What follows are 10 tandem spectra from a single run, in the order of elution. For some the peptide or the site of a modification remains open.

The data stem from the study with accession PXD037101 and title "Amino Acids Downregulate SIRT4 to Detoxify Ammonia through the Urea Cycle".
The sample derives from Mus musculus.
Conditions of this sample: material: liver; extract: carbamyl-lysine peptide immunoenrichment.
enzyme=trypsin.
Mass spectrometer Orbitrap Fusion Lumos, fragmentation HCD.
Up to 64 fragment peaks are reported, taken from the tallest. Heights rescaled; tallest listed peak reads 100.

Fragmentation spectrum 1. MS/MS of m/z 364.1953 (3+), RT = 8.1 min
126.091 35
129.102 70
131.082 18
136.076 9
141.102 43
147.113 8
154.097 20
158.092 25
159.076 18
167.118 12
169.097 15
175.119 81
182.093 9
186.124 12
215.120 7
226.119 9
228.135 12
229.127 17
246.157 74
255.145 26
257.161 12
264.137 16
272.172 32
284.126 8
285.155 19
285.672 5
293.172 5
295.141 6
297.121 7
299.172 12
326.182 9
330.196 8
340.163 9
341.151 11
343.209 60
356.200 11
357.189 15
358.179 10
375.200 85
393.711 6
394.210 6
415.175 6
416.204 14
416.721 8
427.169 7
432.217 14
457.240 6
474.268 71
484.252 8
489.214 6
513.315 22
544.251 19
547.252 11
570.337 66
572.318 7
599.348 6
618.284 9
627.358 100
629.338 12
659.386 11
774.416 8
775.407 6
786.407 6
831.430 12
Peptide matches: unknown

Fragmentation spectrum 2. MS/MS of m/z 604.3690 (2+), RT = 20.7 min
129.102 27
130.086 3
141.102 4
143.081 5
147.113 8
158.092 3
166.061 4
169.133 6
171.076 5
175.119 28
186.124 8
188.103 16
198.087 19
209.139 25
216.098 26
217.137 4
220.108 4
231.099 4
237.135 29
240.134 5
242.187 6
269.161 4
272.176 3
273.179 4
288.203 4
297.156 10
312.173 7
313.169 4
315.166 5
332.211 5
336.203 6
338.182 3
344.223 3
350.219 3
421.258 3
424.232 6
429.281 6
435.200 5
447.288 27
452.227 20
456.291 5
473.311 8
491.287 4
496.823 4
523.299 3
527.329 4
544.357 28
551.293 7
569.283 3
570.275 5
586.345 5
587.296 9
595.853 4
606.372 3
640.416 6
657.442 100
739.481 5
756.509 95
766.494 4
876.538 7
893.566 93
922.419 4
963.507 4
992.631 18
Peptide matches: {"NTVHVLAK(cam)LR": "fair, 75%", "none of these": "speculative, 25%"}
Explained peaks: 158.092: y1-NH3, 175.119: y1, 188.103: a2, 198.087: b2-H2O, 209.139: int. VH-CO, 216.098: b2, 237.135: int. VH, 288.203: y2, 297.156: b3-H2O, 315.166: b3, 336.203: int. VHV, 338.182: int. TVH, 350.219: int. HVL, 421.258: int. HVLA, 424.232: a4, 435.200: b4-NH3, 447.288: y7++, 452.227: b4, 456.291: y3-NH3, 496.823: y8++, 523.299: a5, 527.329: y4-NH3, 544.357: y4, 551.293: b5, 595.853: parent-NH3++, 640.416: y5-NH3, 657.442: y5, 739.481: y6-NH3, 756.509: y6, 876.538: y7-NH3, 893.566: y7, 992.631: y8

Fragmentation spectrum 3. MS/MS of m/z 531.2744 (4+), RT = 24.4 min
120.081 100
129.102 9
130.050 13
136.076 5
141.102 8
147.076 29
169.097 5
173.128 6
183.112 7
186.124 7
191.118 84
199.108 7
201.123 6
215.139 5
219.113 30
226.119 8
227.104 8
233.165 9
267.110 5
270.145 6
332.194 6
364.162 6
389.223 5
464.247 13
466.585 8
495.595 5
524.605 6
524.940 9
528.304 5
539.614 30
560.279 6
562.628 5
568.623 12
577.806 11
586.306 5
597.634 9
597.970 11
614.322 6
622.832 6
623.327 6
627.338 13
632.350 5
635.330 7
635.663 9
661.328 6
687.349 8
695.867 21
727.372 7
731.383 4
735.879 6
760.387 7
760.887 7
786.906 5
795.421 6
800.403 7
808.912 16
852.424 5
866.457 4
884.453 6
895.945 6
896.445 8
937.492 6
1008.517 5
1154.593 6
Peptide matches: {"AFLSSPEHVNRPINGNGK(cam)Q": "fair, 70%", "none of these": "speculative, 30%"}
Explained peaks: 120.081: immonium F, 130.050: y1-NH3, 147.076: y1, 173.128: int. LS-CO, 183.112: int. LS-H2O, 191.118: a2, 199.108: int. PE-CO, 201.123: int. LS, 219.113: b2, 227.104: int. PE, 267.110: int. EH, 332.194: b3, 364.162: int. PEH, 464.247: y12+++, 539.614: y14+++, 560.279: y5, 568.623: y15+++, 577.806: y10++, 597.634: b17+++, 597.970: b17+++ 13C, 627.338: y11++, 635.330: y17+++, 635.663: y17+++ 13C, 687.349: y12-NH3++, 695.867: y12++, 760.387: y13++, 760.887: y13++ 13C, 800.403: y14-NH3++, 808.912: y14++, 852.424: y15++, 884.453: y8, 895.945: b17++, 896.445: b17++ 13C, 1154.593: y10

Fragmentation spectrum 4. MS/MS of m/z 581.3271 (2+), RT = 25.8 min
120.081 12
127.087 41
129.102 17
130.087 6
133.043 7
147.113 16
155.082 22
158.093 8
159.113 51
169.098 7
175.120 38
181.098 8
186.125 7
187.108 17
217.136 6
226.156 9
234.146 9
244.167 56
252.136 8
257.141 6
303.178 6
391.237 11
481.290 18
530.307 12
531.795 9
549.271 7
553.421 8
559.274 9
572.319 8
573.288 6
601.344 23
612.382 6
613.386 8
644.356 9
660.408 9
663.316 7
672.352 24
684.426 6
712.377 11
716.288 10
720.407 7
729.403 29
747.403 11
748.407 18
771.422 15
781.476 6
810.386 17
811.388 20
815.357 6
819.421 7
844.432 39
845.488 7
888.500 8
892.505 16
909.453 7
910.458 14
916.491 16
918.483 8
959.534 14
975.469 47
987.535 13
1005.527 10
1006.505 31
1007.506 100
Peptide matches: {"VGC(cam)K(cam)GIVFPK": "fair, 70%", "none of these": "speculative, 30%"}
Explained peaks: 120.081: immonium F, 129.102: a2, 130.087: y1-NH3, 133.043: immonium C(cam), 147.113: y1, 226.156: y2-H2O, 244.167: y2, 391.237: y3, 531.795: y9++, 559.274: b5, 572.319: parent-H2O++, 644.356: a6, 660.408: y6, 672.352: b6, 771.422: b7, 918.483: b8

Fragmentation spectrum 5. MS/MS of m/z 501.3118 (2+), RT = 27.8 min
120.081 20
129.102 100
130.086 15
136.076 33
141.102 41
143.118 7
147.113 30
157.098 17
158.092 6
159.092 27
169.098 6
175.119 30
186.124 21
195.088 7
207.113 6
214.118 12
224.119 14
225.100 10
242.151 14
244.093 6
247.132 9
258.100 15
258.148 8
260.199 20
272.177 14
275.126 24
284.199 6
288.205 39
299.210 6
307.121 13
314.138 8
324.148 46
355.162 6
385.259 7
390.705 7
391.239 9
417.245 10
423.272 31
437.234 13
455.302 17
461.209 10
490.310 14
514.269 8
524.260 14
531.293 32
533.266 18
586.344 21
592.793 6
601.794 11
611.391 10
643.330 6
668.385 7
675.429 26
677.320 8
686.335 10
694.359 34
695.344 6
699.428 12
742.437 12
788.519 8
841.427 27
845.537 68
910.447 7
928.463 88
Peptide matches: {"GVGLK(cam)VMIK": "fair, 75%", "none of these": "speculative, 25%"}
Explained peaks: 129.102: a2, 130.086: y1-NH3, 147.113: y1, 157.098: b2, 186.124: a3, 214.118: b3, 260.199: y2, 391.239: y3, 423.272: y7++, 455.302: int. VGLK(cam), 490.310: y4, 611.391: b6, 675.429: y5, 742.437: b7, 788.519: y6, 845.537: y7

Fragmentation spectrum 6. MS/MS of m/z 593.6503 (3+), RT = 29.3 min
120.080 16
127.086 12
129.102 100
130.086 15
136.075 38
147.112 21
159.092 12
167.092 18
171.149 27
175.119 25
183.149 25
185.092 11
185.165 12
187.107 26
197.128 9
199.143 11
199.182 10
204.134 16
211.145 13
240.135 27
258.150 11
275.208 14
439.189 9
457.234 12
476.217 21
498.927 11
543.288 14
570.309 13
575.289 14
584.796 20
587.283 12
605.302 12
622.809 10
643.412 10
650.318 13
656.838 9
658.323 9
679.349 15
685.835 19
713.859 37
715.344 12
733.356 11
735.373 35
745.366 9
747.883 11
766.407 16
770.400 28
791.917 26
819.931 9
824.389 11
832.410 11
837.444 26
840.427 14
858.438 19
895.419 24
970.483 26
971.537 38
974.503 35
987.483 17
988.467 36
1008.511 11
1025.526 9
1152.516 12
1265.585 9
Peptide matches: {"VPLVAMH(cam)HAYVVTER": "fair, 75%", "none of these": "speculative, 25%"}
Explained peaks: 136.075: immonium Y, 175.119: y1, 197.128: b2, 584.796: y9++, 650.318: y10++, 685.835: y11++, 735.373: y12++, 766.407: y6, 791.917: y13++, 837.444: y7, 974.503: y8

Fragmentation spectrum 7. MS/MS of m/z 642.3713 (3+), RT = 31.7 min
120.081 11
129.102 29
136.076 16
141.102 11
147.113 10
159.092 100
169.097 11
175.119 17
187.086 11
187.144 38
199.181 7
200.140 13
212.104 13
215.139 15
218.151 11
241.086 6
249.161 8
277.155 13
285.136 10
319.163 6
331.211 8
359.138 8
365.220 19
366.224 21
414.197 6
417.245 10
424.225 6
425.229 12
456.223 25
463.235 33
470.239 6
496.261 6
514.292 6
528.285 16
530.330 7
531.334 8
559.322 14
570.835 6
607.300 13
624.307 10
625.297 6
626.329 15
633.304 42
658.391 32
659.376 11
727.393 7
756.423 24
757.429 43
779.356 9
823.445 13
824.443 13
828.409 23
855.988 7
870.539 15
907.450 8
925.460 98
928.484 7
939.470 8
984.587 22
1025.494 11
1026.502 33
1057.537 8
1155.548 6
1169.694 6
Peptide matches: {"TLAKPNMK(cam)NIVVVEGVR": "good, 90%"}
Mass error: -0.4 ppm
Explained peaks: 175.119: y1, 187.144: a2, 215.139: b2, 331.211: y3, 528.285: b9++, 559.322: y5, 658.391: y6, 756.423: y13++, 855.988: y15++, 870.539: y8, 984.587: y9, 1169.694: y10

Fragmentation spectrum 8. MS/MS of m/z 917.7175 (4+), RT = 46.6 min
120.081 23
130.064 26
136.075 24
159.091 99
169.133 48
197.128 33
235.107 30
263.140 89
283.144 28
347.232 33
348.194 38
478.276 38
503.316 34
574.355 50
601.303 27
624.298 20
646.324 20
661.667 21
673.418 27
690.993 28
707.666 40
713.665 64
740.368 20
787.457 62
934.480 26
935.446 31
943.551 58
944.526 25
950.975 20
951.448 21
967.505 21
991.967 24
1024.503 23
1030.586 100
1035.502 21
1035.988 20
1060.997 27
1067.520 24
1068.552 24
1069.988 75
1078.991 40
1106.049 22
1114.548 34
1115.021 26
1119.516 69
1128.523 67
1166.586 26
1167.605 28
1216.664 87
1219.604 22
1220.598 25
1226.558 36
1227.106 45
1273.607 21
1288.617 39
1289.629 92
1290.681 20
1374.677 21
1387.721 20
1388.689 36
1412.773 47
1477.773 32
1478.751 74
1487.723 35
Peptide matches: {"LGVHALSC(cam)H(cam)GWVLGEHGDSSVPVWSGVNVAGVSLK": "speculative, 30%", "LGVHALSC(cam)HGWVLGEH(cam)GDSSVPVWSGVNVAGVSLK": "speculative, 5%", "none of these": "fair, 65%"}
The peaks do not settle the modification site.
Explained peaks (first sequence): 159.091: immonium W, 169.133: int. VP-CO, 197.128: int. VP, 347.232: y3, 478.276: b5, 503.316: y5, 574.355: y6, 673.418: y7, 787.457: y8, 943.551: y10, 991.967: b18++, 1030.586: y11, 1035.502: b19++, 1069.988: b20-H2O++, 1078.991: b20++, 1119.516: b21-H2O++, 1128.523: b21++, 1166.586: y33+++, 1216.664: y12, 1374.677: b12, 1412.773: y14

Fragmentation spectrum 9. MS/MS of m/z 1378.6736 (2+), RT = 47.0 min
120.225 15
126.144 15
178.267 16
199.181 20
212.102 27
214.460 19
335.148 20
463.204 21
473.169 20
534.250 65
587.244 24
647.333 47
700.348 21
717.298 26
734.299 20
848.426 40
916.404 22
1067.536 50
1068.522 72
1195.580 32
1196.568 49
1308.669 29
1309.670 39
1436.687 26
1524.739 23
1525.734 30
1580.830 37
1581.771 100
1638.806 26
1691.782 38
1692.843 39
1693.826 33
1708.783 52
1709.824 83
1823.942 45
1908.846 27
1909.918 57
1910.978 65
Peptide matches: {"LPNTC(cam)NFSIQGSQLQ(deam)GYTVLAQC(cam)R": "fair, 65%", "LPNTC(cam)NFSIQGSQ(deam)LQGYTVLAQC(cam)R": "speculative, 25%"}
Explained peaks (first sequence): 212.102: int. PN, 335.148: y2, 463.204: y3, 534.250: y4, 647.333: y5, 916.404: b8-H2O, 1067.536: y9, 1196.568: y10, 1309.670: y11, 1524.739: y13, 1525.734: y13 13C, 1581.771: y14, 1709.824: y15, 1909.918: y17

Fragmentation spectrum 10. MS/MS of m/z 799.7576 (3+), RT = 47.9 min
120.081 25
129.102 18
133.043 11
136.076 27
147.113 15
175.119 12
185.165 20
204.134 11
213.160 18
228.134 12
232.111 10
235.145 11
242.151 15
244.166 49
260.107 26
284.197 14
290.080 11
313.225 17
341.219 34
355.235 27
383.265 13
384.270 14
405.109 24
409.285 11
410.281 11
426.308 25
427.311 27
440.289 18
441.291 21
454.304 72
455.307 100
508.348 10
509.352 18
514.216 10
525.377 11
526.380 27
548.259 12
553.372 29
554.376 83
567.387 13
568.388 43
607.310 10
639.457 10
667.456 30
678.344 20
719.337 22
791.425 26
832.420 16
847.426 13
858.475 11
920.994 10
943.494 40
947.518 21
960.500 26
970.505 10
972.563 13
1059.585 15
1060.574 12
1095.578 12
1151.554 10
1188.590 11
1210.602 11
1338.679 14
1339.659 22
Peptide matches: {"VLDEVEAALTGTHVLGEAGTSVAR picked at isotope +2": "tentative, 60%", "none of these": "tentative, 40%"}
Explained peaks: 175.119: y1, 185.165: a2, 213.160: b2, 847.426: y9, 1059.585: y11